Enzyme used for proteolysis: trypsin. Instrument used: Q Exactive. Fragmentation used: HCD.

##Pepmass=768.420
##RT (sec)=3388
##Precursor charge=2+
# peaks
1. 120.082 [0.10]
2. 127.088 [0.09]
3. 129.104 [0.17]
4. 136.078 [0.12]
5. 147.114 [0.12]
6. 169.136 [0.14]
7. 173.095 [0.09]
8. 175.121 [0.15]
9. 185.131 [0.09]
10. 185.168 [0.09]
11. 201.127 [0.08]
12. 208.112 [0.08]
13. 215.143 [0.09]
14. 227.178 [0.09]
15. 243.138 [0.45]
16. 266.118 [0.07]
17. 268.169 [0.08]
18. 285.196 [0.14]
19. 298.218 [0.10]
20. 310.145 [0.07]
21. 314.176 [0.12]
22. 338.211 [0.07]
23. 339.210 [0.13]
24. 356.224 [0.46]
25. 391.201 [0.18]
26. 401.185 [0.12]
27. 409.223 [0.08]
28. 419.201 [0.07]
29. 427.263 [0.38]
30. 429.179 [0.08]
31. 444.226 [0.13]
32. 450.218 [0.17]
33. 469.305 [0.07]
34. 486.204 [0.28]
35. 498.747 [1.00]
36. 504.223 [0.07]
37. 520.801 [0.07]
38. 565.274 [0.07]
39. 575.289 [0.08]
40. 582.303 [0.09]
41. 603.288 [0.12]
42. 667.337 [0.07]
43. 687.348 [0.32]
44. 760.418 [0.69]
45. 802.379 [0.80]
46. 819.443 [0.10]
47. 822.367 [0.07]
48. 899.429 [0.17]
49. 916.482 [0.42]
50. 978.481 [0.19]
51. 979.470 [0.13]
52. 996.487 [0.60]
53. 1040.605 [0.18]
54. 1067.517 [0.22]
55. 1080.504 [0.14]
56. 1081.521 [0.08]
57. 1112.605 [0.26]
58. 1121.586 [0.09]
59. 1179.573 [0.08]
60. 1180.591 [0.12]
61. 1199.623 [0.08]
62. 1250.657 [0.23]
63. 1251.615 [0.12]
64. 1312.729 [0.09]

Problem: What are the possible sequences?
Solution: IEILAPPN(+0.98)GSVPGDR
Chance of being right: 0.98
Could also be: none

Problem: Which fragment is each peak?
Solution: {"175.12": "y(1)", "185.13": "internal LA", "215.14": "a(2)", "227.18": "internal IL", "243.14": "b(2)", "298.22": "internal ILA", "310.15": "internal PPN(+0.98)", "338.21": "b(3)-H2O", "356.22": "b(3)", "427.26": "internal EILA", "444.23": "y(4)", "450.22": "y(9)^2", "469.31": "b(4)", "498.75": "y(10)^2", "582.30": "y(12)-NH3^2", "687.35": "y(7)", "802.38": "y(8)", "899.43": "y(9)", "978.48": "y(10)-H2O", "979.47": "y(10)-NH3", "996.49": "y(10)", "1067.52": "y(11)", "1180.59": "y(12)"}

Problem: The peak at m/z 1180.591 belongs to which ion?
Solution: m/z 1180.591, ion y(12), the last 12 residues (LAPPNGSVPGDR), charge 1+.

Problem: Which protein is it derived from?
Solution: Aminoacyl tRNA synthase complex-interacting multifunctional protein 1 (AIMP1, Q12904), residues 236 to 250.

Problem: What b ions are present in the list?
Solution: b2, b3 and b4.